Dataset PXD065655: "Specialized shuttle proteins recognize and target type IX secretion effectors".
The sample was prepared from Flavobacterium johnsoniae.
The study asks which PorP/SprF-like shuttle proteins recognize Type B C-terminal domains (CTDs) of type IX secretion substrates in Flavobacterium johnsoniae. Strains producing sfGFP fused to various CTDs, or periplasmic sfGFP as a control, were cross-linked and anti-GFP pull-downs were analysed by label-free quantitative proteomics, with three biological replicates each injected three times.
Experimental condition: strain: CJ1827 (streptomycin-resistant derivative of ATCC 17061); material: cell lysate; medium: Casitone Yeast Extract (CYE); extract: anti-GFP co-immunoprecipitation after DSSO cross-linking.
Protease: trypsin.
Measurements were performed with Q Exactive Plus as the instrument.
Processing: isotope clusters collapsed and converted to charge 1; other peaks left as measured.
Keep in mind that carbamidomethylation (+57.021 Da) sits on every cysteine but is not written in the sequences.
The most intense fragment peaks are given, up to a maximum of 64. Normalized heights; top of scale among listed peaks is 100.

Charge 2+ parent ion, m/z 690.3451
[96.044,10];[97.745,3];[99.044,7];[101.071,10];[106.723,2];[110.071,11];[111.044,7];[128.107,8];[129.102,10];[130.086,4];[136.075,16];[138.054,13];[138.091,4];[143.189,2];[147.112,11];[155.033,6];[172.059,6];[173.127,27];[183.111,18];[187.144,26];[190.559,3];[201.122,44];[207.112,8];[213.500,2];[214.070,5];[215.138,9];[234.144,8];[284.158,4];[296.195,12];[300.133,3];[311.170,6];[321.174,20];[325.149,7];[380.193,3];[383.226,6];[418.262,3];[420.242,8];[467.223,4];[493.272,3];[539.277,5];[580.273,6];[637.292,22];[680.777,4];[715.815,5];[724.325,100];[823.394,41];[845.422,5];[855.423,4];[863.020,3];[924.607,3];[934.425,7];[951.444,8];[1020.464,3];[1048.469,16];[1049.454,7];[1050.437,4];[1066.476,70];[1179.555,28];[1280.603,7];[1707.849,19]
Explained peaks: 101.071 [immonium Q]; 129.102 [y1-H2O]; 130.086 [y1-NH3]; 147.112 [y1]; 173.127 [a2]; 183.111 [b2-H2O]; 187.144 [internal TI-CO]; 201.122 [b2]; 215.138 [internal TI]; 234.144 [y2]; 296.195 [b3-H2O]; 321.174 [y3]; 420.242 [y4]; 467.223 [y9-H2O²⁺]; 539.277 [b5-H2O]; 580.273 [y5]; 637.292 [y6]; 724.325 [y7]; 823.394 [y8]; 934.425 [y9-NH3]; 951.444 [y9]; 1048.469 [y10-H2O]; 1049.454 [y10-NH3]; 1066.476 [y10]; 1179.555 [y11]; 1280.603 [y12]
Peptide: VTIS[Formyl]QVSGCVSSK, 90%
Calculated monoisotopic mass: 1378.6762 Da
Error: -0.4 ppm
Share of listed intensity explained: 73%
Protein match: SprC (sprC, A1E5U3)
Taxon: Flavobacterium johnsoniae
Order not fixed by the main ion series: none